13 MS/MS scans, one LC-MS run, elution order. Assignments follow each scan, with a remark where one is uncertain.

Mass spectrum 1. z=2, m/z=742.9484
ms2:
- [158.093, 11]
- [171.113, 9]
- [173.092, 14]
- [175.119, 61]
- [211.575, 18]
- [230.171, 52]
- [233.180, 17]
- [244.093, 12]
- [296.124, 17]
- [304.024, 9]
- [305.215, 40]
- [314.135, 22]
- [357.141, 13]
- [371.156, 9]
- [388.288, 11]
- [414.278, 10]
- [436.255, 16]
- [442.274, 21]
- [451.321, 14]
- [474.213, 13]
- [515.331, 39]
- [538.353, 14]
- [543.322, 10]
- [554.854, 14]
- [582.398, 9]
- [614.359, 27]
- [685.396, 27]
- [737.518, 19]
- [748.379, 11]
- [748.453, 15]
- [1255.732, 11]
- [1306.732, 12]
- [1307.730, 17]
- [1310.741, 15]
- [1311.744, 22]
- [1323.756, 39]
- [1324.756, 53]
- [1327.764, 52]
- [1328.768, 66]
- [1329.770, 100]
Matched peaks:
175.119  y1 +R
748.379  y7
737.518  b1 +[TMTpro]-K[TMTpro]
554.854  b5++
158.093  y1-NH3
474.213  y4-NH3
305.215  cleaved tag
Peptide call: [TMTpro]-K[TMTpro]GTVNAMR
Estimated confidence: 0.90
Not ruled out: -
Molecular formula: C51[13C]14H115N15[15N]4O17S | Theoretical neutral mass: 1483.8790 Da | Species: Rattus norvegicus

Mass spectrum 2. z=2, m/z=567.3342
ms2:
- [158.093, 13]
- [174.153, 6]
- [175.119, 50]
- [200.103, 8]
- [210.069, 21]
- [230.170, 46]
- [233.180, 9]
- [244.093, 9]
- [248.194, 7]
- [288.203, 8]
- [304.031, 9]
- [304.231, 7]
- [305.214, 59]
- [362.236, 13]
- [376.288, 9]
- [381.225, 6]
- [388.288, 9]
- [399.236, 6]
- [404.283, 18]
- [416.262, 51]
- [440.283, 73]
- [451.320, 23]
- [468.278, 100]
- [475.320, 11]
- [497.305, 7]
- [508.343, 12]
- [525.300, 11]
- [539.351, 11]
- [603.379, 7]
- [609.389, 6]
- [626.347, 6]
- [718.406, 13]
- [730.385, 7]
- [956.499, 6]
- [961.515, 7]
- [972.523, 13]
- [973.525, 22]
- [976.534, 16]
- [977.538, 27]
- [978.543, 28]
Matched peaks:
175.119  y1 +R
288.203  y2 +L
416.262  y3 +Q
730.385  y6 +AQD
404.283  b1 +[TMTpro]-V
475.320  b2 +A
603.379  b3 +Q
718.406  b4 +D
158.093  y1-NH3
399.236  y3-NH3
376.288  a1
305.214  cleaved tag
Peptide call: [TMTpro]-VAQDQLR
Estimated confidence: 0.99
Not ruled out: -
Molecular formula: C42[13C]7H85N13[15N]2O15 | Theoretical neutral mass: 1132.6525 Da

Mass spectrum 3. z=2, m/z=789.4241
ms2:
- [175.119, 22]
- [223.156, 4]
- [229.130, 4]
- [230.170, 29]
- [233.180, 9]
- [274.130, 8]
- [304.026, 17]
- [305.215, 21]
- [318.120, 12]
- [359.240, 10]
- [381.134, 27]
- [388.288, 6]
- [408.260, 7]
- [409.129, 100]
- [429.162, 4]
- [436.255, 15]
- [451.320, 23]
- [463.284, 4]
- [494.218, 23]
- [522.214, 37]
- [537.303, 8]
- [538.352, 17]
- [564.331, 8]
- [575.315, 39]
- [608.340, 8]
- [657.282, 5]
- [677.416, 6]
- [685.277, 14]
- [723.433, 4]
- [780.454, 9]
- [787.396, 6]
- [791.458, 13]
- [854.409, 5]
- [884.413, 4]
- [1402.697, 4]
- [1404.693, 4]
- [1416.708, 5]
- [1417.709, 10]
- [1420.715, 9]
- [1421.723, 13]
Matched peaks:
175.119  y1 +R
359.240  y3 +IA
575.315  y5 +SE
787.396  y7 +PD
463.284  b2 +[TMTpro]-GT
564.331  b3 +T
677.416  b4 +L
791.458  b5 +N
229.130  y2-NH3
884.413  y8-NH3
429.162  int. PDSE
305.215  cleaved tag
Peptide call: [TMTpro]-GTTLNPDSEIAR
Estimated confidence: 0.99
Not ruled out: -
Molecular formula: C60[13C]7H113N17[15N]2O24 | Theoretical neutral mass: 1576.8381 Da | Species: Rattus norvegicus

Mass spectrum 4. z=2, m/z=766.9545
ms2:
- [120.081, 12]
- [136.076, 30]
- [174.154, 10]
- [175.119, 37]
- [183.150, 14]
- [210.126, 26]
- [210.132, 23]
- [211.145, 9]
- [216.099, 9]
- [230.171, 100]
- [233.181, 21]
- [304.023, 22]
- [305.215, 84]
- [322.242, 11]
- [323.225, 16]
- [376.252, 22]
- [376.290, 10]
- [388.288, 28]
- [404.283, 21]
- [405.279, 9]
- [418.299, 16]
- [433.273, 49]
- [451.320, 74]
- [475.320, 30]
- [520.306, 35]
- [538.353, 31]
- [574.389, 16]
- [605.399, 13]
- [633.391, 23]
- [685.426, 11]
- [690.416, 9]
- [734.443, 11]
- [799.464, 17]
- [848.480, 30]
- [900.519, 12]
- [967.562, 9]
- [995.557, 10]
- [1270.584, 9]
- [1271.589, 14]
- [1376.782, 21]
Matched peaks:
451.320  y1 +K[TMTpro]
538.353  y2 +S
685.426  y3 +F
799.464  y4 +N
900.519  y5 +T
433.273  b1 +[TMTpro]-Q
520.306  b2 +S
633.391  b3 +L
734.443  b4 +T
848.480  b5 +N
995.557  b6 +F
405.279  a1
605.399  a3
120.081  F immonium
305.215  cleaved tag
Peptide call: [TMTpro]-QSLTNFSK[TMTpro]
Estimated confidence: 0.99
Not ruled out: -
Molecular formula: C56[13C]14H115N13[15N]4O20 | Theoretical neutral mass: 1531.8855 Da | Species: Rattus norvegicus

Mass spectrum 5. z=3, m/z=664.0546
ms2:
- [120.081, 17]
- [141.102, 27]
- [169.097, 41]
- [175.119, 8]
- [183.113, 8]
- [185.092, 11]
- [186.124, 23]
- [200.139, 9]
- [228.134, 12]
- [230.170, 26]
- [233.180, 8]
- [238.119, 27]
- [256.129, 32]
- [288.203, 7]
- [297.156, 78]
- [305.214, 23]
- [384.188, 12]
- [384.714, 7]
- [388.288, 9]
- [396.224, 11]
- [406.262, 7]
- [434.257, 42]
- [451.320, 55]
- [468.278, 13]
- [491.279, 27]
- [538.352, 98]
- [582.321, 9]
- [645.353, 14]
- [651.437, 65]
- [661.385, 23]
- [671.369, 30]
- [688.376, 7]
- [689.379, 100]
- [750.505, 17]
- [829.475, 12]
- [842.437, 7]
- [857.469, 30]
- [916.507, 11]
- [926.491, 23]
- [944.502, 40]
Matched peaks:
451.320  y1 +K[TMTpro]
538.352  y2 +S
651.437  y3 +L
750.505  y4 +V
468.278  y11+++
434.257  b1 +[TMTpro]-E
491.279  b2 +G
689.379  b4 +PT
857.469  b6 +PA
944.502  b7 +S
671.369  b4-H2O
926.491  b7-H2O
406.262  a1
661.385  a4
829.475  a6
916.507  a7
141.102  int. PA-CO
169.097  int. PA
185.092  int. SP
200.139  int. QV-CO
228.134  int. QV
238.119  int. GPT-H2O
256.129  int. GPT
297.156  int. PAQ
384.188  int. SPAQ
396.224  int. PAQV
305.214  cleaved tag
Peptide call: [TMTpro]-EGPTPASPAQVLSK[TMTpro]
Estimated confidence: 0.99
Not ruled out: -
Molecular formula: C76[13C]14H150N18[15N]4O27 | Theoretical neutral mass: 1989.1392 Da | Species: Rattus norvegicus

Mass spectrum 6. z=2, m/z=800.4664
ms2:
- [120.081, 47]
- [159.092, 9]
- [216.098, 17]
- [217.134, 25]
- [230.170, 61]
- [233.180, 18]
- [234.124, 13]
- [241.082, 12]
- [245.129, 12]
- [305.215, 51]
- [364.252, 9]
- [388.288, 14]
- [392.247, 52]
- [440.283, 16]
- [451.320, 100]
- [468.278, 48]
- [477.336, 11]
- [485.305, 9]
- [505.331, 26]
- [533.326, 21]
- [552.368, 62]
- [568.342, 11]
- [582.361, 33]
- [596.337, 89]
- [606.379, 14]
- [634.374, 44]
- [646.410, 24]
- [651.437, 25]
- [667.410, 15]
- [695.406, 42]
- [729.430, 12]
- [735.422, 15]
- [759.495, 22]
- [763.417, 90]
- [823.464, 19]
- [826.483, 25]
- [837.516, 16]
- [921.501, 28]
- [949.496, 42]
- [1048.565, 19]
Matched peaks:
451.320  y1 +K[TMTpro]
552.368  y2 +T
651.437  y3 +V
837.516  y4 +W
392.247  b1 +[TMTpro]-S
505.331  b2 +L
634.374  b3 +E
763.417  b4 +E
949.496  b5 +W
1048.565  b6 +V
596.337  y7-NH3++
364.252  a1
477.336  a2
606.379  a3
735.422  a4
921.501  a5
159.092  W immonium
305.215  cleaved tag
Peptide call: [TMTpro]-SLEEWVTK[TMTpro]
Estimated confidence: 0.99
Not ruled out: -
Molecular formula: C61[13C]14H120N12[15N]4O21 | Theoretical neutral mass: 1598.9165 Da

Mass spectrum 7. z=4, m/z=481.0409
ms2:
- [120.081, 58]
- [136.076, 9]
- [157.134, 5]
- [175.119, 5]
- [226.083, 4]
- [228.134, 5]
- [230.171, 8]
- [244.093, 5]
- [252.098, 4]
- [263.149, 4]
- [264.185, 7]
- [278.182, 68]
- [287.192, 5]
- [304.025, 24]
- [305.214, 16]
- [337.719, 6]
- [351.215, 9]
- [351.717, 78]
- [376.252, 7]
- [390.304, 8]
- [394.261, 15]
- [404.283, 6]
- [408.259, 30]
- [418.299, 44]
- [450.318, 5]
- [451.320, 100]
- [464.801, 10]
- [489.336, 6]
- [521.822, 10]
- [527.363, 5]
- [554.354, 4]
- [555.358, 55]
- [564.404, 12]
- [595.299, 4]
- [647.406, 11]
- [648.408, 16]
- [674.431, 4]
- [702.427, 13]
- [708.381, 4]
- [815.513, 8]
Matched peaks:
451.320  y1 +K[TMTpro]
564.404  y2 +L
418.299  b1 +[TMTpro]-I
555.358  b2 +H
278.182  b2++
702.427  b3 +F
351.717  b3++
815.513  b4 +L
408.259  b4++
464.801  b5++ +L
521.822  b6++ +N
390.304  a1
527.363  a2
674.431  a3
226.083  int. NE-H2O
228.134  int. LN
244.093  int. NE
120.081  F immonium
305.214  cleaved tag
Peptide call: [TMTpro]-IHFLLNEDALK[TMTpro]
Estimated confidence: 0.99
Not ruled out: -
Molecular formula: C77[13C]14H147N17[15N]4O23 | Theoretical neutral mass: 1920.1330 Da

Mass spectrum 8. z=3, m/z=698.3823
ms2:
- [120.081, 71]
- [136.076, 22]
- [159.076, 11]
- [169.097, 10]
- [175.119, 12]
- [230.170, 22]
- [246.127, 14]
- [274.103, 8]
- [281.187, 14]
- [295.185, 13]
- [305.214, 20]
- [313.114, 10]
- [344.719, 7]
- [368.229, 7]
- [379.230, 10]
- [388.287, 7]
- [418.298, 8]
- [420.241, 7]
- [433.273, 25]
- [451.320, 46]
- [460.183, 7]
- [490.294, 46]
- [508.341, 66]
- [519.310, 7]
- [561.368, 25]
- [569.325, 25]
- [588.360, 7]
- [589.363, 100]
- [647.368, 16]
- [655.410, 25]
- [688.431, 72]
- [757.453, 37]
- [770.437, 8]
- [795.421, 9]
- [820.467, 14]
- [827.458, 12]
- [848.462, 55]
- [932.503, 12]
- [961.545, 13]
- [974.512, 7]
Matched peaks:
451.320  y1 +K[TMTpro]
508.341  y2 +G
655.410  y3 +F
770.437  y4 +D
827.458  y5 +G
433.273  b1 +[TMTpro]-Q
490.294  b2 +G
589.363  b3 +V
688.431  b4 +V
848.462  b5 +C[Carbamidomethyl]
961.545  b6 +I
561.368  a3
820.467  a5
159.076  int. GT
274.103  int. TGD
120.081  F immonium
305.214  cleaved tag
Peptide call: [TMTpro]-QGVVC[Carbamidomethyl]IFGTGDFGK[TMTpro]
Estimated confidence: 0.99
Not ruled out: -
Molecular formula: C82[13C]14H151N19[15N]4O26S | Theoretical neutral mass: 2092.1272 Da | Species: Rattus norvegicus

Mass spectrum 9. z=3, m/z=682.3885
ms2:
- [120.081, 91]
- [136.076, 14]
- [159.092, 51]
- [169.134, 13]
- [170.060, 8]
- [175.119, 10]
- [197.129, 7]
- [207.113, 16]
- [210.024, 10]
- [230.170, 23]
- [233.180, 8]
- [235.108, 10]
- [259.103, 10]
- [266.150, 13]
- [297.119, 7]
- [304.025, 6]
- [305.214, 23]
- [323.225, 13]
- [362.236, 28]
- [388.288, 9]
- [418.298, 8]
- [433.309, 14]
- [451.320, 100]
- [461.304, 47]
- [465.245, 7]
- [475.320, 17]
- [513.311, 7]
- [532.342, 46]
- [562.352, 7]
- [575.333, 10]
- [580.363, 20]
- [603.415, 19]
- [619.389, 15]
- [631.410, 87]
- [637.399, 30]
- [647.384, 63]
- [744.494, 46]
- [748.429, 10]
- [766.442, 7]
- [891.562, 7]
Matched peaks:
451.320  y1 +K[TMTpro]
637.399  y2 +W
362.236  b1 +[TMTpro]-G
475.320  b2 +L
532.342  b3 +G
631.410  b4 +V
744.494  b5 +I
891.562  b6 +F
433.309  y1-H2O
619.389  y2-H2O
748.429  y3-NH3
603.415  a4
207.113  int. FS-CO
235.108  int. FS
259.103  int. SNG
120.081  F immonium
159.092  W immonium
305.214  cleaved tag
Peptide call: [TMTpro]-GLGVIFSNGMQWK[TMTpro]
Estimated confidence: 0.99
Not ruled out: -
Molecular formula: C82[13C]14H151N19[15N]4O23S | Theoretical neutral mass: 2044.1425 Da | Species: Rattus norvegicus

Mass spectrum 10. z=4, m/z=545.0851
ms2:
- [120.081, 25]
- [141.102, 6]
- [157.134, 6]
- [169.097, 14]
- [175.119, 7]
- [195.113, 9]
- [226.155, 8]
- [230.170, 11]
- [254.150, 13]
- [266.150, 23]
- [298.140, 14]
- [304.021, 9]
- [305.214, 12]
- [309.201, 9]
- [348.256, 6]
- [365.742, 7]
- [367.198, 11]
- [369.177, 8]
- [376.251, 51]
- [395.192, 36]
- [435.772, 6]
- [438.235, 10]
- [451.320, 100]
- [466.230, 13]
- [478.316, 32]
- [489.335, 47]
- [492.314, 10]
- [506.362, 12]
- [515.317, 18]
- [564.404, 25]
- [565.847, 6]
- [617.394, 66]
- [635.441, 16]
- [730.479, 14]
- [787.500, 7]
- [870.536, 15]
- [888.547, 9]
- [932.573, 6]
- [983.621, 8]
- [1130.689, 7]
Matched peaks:
451.320  y1 +K[TMTpro]
564.404  y2 +L
635.441  y3 +A
932.573  y6 +PAE
515.317  y7++ +P
376.251  b1 +[TMTpro]-A
489.335  b2 +L
617.394  b3 +Q
730.479  b4 +L
787.500  b5 +G
888.547  b6 +T
870.536  b6-H2O
983.621  b7-H2O
1130.689  b8-H2O
348.256  a1
141.102  int. PA-CO
169.097  int. PA
195.113  int. PP
266.150  int. PPA
298.140  int. PAE
369.177  int. PAEA
395.192  int. PPAE
466.230  int. PPAEA
120.081  F immonium
305.214  cleaved tag
Peptide call: [TMTpro]-ALQLGTLFPPAEALK[TMTpro]
Estimated confidence: 0.99
Not ruled out: -
Molecular formula: C90[13C]14H171N19[15N]4O26 | Theoretical neutral mass: 2176.3117 Da | Species: Rattus norvegicus

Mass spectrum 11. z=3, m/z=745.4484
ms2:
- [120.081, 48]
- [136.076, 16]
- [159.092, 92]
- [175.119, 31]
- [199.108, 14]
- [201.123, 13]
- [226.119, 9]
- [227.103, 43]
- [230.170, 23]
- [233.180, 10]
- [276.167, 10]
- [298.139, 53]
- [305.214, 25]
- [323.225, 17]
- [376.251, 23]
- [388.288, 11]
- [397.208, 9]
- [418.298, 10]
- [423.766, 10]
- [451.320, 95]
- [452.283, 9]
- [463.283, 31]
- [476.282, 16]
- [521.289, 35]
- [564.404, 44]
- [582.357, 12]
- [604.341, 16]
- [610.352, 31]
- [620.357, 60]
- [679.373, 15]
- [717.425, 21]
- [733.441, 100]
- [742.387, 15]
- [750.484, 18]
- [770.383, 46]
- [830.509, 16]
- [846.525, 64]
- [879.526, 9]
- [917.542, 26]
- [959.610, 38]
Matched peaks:
451.320  y1 +K[TMTpro]
564.404  y2 +I
750.484  y3 +W
879.526  y4 +E
521.289  b2 +[TMTpro]-TD
620.357  b3 +V
733.441  b4 +I
846.525  b5 +I
959.610  b6 +L
199.108  int. PE-CO
227.103  int. PE
298.139  int. PEA
397.208  int. PEAV
159.092  W immonium
305.214  cleaved tag
Peptide call: [TMTpro]-TDVIILPEAVEWIK[TMTpro]
Estimated confidence: 0.99
Not ruled out: -
Molecular formula: C93[13C]14H174N18[15N]4O28 | Theoretical neutral mass: 2233.3219 Da | Species: Rattus norvegicus

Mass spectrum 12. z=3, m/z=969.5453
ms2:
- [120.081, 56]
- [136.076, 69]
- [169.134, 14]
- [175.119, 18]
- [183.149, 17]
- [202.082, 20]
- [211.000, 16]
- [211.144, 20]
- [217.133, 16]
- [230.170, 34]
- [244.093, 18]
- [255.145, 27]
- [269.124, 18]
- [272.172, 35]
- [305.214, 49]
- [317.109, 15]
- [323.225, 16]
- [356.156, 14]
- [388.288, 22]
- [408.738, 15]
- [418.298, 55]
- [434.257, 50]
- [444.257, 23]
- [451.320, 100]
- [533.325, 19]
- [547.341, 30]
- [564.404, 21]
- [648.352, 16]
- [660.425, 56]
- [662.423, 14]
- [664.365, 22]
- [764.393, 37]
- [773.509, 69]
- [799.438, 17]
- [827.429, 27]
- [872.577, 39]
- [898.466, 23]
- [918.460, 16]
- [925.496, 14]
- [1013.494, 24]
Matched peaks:
451.320  y1 +K[TMTpro]
408.738  b5++
444.257  b6++ +A
120.081  F immonium
305.214  cleaved tag
Peptide call: [TMTpro]-GLFHGAIM[Oxidation]QSGVALLPDLISDK[TMTpro]
Estimated confidence: 0.60
Not ruled out: [TMTpro]-ELLLLGMGNELMRAELERITGSR selected as M+1 (0.15); none of these (0.25)
Another sequence also explains some of the peaks.

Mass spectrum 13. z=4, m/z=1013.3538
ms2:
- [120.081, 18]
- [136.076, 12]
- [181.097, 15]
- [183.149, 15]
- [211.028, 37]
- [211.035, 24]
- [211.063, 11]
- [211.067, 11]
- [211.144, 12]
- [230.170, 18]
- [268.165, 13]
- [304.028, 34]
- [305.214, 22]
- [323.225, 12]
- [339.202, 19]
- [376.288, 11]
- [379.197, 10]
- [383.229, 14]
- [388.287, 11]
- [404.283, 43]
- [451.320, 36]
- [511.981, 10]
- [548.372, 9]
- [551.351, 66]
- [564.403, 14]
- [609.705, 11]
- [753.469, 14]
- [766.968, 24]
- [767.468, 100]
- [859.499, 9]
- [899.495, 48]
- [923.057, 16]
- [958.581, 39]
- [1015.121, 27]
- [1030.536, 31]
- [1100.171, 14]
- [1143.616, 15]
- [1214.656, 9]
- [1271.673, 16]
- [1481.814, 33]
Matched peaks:
899.495  y8
1030.536  y9 +M
1143.616  y10 +I
1214.656  y11 +A
1271.673  y12 +G
404.283  b1 +[TMTpro]-V
551.351  b2 +F
859.499  b5 +PPN
767.468  b8++ +LEK[TMTpro]
923.057  b11++ +PTL
958.581  b12++ +A
1015.121  b13++ +I
1100.171  b15++ +IG
376.288  a1
183.149  int. PI-CO
211.144  int. PI
383.229  int. PTLA
120.081  F immonium
305.214  cleaved tag
Peptide call: [TMTpro]-VFPPNLEK[TMTpro]PTLAIIGLIQP[Oxidation]LGAIMPISELQGR
Estimated confidence: 0.85
Not ruled out: none of these (0.15)
Molecular formula: C175[13C]14H315N41[15N]4O49S | Theoretical neutral mass: 4049.3612 Da | Species: Rattus norvegicus

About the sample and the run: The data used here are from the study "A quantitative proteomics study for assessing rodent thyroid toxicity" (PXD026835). This sample is of Rattus norvegicus origin. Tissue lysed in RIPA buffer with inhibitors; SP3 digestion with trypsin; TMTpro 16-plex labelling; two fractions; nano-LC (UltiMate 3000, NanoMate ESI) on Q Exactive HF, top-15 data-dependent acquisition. Experimental condition: strain: Wistar (RjHan:WI), male; material: liver; fraction: 1. Digest: trypsin. Instrument: Q Exactive HF, HCD.